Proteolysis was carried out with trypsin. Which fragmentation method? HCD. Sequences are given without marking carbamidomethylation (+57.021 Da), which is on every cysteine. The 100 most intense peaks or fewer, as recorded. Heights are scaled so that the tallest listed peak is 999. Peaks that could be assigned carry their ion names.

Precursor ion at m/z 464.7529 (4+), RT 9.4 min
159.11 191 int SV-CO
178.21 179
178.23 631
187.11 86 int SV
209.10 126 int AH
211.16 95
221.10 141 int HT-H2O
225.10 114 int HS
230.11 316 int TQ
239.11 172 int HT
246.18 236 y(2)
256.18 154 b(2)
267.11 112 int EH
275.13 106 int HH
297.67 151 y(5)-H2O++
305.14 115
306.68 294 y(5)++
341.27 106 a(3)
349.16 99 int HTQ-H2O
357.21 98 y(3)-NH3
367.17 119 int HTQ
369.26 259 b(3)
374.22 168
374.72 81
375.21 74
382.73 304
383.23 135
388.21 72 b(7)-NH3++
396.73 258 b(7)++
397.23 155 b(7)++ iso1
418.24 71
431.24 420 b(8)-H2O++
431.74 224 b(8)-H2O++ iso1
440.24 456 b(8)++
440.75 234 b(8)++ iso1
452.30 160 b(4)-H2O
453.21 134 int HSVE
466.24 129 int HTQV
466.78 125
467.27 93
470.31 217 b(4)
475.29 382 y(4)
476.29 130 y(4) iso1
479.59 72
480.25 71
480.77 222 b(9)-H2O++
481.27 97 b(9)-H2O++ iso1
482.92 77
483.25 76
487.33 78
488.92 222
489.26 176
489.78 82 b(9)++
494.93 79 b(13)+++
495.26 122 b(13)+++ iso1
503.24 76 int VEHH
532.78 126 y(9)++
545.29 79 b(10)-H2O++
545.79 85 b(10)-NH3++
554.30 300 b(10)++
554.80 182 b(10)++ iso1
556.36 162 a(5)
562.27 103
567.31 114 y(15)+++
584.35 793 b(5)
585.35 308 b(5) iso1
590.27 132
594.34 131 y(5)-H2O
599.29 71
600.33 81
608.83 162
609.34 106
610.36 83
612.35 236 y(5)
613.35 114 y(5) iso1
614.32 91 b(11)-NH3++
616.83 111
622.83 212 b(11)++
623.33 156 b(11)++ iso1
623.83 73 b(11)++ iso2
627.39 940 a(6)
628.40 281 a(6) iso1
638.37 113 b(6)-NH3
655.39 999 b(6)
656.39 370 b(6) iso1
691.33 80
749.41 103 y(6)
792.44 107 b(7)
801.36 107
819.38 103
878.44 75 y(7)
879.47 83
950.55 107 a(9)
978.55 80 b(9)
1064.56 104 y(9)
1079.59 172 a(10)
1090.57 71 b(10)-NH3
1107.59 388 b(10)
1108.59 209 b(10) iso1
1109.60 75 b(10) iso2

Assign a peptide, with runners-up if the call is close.
RVLTNAHSVEHHTQVK
Posterior probability: 0.99
Also possible: none found

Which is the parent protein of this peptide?
Protease Do-like 9 (DEGP9, Q9FL12), residues 163 to 178; number of other genes with the same peptide: 1.

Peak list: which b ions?
b2, b3, b4, b5, b6, b7, b8, b9, b10, b11 and b13.

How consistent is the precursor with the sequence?
From the calculated m/z, 464.7526, an error of +0.7 ppm follows.